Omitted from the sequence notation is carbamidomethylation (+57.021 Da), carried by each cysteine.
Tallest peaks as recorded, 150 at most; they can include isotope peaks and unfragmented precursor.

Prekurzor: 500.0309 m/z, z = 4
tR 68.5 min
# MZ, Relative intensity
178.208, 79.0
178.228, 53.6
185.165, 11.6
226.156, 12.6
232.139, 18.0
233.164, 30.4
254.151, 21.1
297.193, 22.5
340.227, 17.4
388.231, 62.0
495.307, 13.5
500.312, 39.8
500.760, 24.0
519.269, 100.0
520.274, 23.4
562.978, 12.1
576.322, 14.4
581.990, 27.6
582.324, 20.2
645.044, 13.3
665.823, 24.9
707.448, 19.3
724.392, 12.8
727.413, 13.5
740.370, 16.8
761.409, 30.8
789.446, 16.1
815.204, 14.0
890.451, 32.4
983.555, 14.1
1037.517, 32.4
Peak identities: 226.156 a3 | 232.139 y2 | 254.151 b3 | 297.193 int PAK | 388.231 y4 | 519.269 y5 | 520.274 y5 M+1 | 581.990 y15+++ | 582.324 y15+++ M+1 | 724.392 y12++ | 761.409 y6 | 890.451 y7 | 1037.517 y8
Candidate sequences:
1. GPVPAKPTVLFEK[+114.0429]MGVGR (good, 90%)
Modified residues: a diglycine remnant of ubiquitin on K13
Calculated monoisotopic mass: 1996.0928 Da
Error: +0.8 ppm
Explained intensity: 49%
Bonds covered: 8 of 17
Source protein: Microtubule-associated protein 1S (MAP1S, Q66K74)

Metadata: In terms of species, the sample is from Homo sapiens. Recorded for this sample: strain: HEK293T; material: cells; genotype: mysterin RZ finger mutant (H4509A) overexpression; extract: K-ε-GG ubiquitin remnant peptide enrichment. Cleaved with trypsin. Which instrument and fragmentation? Orbitrap Fusion Lumos and HCD.